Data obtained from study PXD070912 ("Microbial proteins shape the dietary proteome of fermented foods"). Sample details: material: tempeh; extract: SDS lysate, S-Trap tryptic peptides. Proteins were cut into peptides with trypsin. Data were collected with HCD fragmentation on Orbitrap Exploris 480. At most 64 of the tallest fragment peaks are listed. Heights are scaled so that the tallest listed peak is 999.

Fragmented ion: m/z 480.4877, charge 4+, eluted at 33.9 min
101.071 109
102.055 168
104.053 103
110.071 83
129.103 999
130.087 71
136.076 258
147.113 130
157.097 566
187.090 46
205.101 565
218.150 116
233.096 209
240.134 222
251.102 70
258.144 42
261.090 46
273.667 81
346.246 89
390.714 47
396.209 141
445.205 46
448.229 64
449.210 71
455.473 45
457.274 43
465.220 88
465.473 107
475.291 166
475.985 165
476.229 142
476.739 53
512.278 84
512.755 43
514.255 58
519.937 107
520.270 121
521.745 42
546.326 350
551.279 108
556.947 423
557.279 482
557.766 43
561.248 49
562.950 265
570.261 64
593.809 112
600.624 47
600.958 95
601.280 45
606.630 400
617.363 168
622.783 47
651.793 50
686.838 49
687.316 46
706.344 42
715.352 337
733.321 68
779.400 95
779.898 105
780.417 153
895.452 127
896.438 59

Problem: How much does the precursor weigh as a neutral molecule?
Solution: A neutral mass of 1917.922 Da follows from (m/z − 1.00728) × 4.

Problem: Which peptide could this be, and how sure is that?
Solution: TMEKGGEYKDYAAEKAK, 99%

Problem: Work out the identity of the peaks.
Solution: 147.113 = y1 | 218.150 = y2 | 346.246 = y3 | 475.291 = y4 | 546.326 = y5 | 273.667 = y5^2 | 617.363 = y6 | 390.714 = y7^2 | 895.452 = y8 | 448.229 = y8^2 | 512.278 = y9^2 | 593.809 = y10^2 | 396.209 = y10^3 | 686.838 = y12^2 | 715.352 = y13^2 | 779.400 = y14^2 | 519.937 = y14^3 | 562.950 = y15^3 | 606.630 = y16^3 | 233.096 = b2 | 733.321 = b7 | 570.261 = b10^2 | 651.793 = b11^2 | 129.103 = y1-18 | 130.087 = y1-17 | 457.274 = y4-18 | 706.344 = y13-18^2 | 561.248 = b10-18^2 | 205.101 = a2 | 475.985 = precursor-18^4 | 476.229 = precursor-17^4 | 240.134 = int EK-18 | 258.144 = int EK | 261.090 = int ME | 102.055 = imm(E) | 104.053 = imm(M) | 136.076 = imm(Y) | 520.270 = y14^3 iso1 | 779.898 = y14^2 iso1

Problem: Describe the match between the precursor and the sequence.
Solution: Error in ppm: +3.9 (calculated m/z 480.4858).